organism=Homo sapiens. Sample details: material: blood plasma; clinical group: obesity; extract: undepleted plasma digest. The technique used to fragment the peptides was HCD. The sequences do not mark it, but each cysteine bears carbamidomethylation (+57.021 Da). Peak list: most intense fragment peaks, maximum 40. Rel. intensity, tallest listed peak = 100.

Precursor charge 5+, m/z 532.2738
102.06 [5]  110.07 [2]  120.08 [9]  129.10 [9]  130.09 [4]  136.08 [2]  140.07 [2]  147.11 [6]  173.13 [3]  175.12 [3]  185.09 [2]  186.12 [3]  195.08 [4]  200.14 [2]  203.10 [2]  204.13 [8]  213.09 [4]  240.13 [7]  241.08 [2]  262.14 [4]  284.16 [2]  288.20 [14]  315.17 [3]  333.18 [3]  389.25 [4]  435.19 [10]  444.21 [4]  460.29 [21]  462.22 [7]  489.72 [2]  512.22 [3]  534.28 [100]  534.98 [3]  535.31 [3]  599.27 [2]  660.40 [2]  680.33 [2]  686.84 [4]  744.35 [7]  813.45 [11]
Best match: [Acetyl]-AGSGCKLNRLADELEALEEDRLR (toss-up, 60%)
Peak identities:
| m/z | ion |
|---|---|
| 102.06 | immonium E |
| 175.12 | y1+ |
| 288.20 | y2+ |